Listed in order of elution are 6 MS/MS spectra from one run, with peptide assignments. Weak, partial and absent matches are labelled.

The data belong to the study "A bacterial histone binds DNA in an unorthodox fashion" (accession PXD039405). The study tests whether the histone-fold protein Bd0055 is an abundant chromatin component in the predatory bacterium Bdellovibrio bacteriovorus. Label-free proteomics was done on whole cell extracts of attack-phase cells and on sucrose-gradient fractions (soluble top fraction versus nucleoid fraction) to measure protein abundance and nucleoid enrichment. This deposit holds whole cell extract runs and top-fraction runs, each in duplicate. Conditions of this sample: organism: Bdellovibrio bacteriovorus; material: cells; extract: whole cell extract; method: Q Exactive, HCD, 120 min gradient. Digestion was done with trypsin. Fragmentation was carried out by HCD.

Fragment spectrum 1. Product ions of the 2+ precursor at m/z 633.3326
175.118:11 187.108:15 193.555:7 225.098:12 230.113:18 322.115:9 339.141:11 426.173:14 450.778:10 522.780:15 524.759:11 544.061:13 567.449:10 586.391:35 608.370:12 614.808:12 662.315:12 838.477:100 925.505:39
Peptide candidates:
1. SNHSPNPEIIR picked at isotope +2 (confidence 0.65)
2. another sequence or form (confidence 0.35)
What each peak is:
m/z 175.118: y1
m/z 838.477: y7
m/z 925.505: y8
m/z 339.141: b3
m/z 426.173: b4
m/z 522.780: y9-H2O^2+
m/z 322.115: b3-NH3
m/z 225.098: internal HS

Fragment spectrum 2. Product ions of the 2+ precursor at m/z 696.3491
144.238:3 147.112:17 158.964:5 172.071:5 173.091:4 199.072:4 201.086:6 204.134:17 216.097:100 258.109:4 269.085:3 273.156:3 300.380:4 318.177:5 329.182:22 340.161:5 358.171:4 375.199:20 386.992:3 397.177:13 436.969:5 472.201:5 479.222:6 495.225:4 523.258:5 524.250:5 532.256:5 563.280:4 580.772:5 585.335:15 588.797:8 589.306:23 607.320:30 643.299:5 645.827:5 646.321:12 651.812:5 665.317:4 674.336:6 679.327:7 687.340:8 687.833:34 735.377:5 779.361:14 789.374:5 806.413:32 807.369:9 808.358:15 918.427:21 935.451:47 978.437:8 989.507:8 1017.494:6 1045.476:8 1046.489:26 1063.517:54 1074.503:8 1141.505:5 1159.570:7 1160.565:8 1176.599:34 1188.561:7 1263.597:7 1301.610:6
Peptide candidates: none found

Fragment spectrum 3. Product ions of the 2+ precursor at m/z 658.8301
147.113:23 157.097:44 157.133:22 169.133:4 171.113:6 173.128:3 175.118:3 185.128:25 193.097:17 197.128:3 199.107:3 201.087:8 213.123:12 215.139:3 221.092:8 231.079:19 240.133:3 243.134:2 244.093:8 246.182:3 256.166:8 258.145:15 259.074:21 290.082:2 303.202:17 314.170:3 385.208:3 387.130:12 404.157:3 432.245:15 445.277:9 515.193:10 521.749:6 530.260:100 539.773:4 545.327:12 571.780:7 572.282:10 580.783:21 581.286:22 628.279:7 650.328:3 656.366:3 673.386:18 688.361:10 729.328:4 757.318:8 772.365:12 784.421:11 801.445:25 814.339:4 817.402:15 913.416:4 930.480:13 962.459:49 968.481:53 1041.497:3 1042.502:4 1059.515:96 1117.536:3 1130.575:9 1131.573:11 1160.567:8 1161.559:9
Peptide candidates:
1. GVTPC[+57.0215]Q[+0.9840]QLEGVK (confidence 0.95)
Molecular formula: C55H93N15O20S
Error: +1.1 ppm
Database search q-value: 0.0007
Protein's organism: Bdellovibrio bacteriovorus
Order not fixed by the main ion series: G1-V2, C5-Q6
What each peak is:
m/z 147.113: y1
m/z 246.182: y2
m/z 303.202: y3
m/z 432.245: y4
m/z 545.327: y5
m/z 673.386: y6
m/z 962.459: y8
m/z 1059.515: y9
m/z 530.260: y9^2+
m/z 1160.567: y10
m/z 580.783: y10^2+
m/z 157.097: b2
m/z 258.145: b3
m/z 656.366: y6-NH3
m/z 784.421: y7-H2O
m/z 1041.497: y9-H2O
m/z 521.749: y9-NH3^2+
m/z 571.780: y10-H2O^2+
m/z 240.133: b3-H2O
m/z 171.113: internal TP-CO
m/z 199.107: internal TP
m/z 215.139: internal LE-CO
m/z 243.134: internal LE
m/z 290.082: internal C[+57.0215]Q[+0.9840]
m/z 515.193: internal PC[+57.0215]Q[+0.9840]Q
m/z 628.279: internal PC[+57.0215]Q[+0.9840]QL
m/z 757.318: internal PC[+57.0215]Q[+0.9840]QLE
m/z 581.286: y10^2+ M+1
m/z 1042.502: y9-H2O M+1

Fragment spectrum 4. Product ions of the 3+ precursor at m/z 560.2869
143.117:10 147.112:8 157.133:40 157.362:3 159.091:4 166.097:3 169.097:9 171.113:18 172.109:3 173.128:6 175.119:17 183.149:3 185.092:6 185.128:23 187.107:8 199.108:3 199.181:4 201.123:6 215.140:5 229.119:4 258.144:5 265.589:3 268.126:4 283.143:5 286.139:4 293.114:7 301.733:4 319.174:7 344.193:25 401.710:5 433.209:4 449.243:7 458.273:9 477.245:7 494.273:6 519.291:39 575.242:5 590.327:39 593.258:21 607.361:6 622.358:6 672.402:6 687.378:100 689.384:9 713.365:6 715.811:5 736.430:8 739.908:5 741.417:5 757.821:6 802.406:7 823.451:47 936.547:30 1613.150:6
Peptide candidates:
1. QTAYELGLDPASLSGR picked at isotope +1 (confidence 0.90)
Molecular formula: C72H116N20O26
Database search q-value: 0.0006
Protein's organism: Bdellovibrio bacteriovorus
Order not fixed by the main ion series: Q1-E5, L6-L8, S12-L13, S14-G15
What each peak is:
m/z 175.119: y1
m/z 319.174: y3
m/z 519.291: y5
m/z 590.327: y6
m/z 687.378: y7
m/z 344.193: y7^2+
m/z 802.406: y8
m/z 401.710: y8^2+
m/z 593.258: b5
m/z 449.243: y9-H2O^2+
m/z 283.143: b3-H2O
m/z 575.242: b5-H2O
m/z 143.117: internal LG-CO
m/z 169.097: internal PA
m/z 171.113: internal LG
m/z 173.128: internal SL-CO
m/z 201.123: internal SL
m/z 229.119: internal LD
m/z 258.144: internal LSG
m/z 286.139: internal GLD
m/z 293.114: internal YE

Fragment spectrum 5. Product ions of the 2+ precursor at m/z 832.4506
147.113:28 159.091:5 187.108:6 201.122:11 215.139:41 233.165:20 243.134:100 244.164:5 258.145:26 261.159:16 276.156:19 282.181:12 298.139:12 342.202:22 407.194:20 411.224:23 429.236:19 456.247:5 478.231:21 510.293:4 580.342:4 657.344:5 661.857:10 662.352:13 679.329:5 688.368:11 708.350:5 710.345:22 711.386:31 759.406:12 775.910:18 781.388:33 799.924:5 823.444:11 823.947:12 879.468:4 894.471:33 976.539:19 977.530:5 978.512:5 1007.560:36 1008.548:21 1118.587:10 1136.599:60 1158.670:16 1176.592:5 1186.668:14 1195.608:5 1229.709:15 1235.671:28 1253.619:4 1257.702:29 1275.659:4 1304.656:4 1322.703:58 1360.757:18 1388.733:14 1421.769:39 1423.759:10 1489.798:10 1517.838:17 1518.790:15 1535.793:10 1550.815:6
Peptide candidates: no peptide assigned

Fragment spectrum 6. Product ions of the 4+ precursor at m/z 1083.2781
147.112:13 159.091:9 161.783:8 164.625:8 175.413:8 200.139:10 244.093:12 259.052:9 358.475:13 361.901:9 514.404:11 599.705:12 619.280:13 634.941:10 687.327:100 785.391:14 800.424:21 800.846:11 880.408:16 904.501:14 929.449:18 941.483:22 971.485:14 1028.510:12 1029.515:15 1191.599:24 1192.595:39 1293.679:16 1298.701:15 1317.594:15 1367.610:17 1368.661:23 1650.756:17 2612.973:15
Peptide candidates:
1. EHEWAQVDENIVTVGITEFAQDQLGEVVYVELPEEGQK picked at isotope +2 (confidence 0.55)
2. another sequence or form (confidence 0.45)
What each peak is:
m/z 147.112: y1
m/z 687.327: y6
m/z 800.424: y7
m/z 929.449: y8
m/z 1028.510: y9
m/z 1191.599: y10
m/z 880.408: b7
m/z 1650.756: b14
m/z 1368.661: b24-NH3^2+
m/z 244.093: internal EN
m/z 159.091: immonium W
m/z 1029.515: y9 M+1
m/z 1192.595: y10 M+1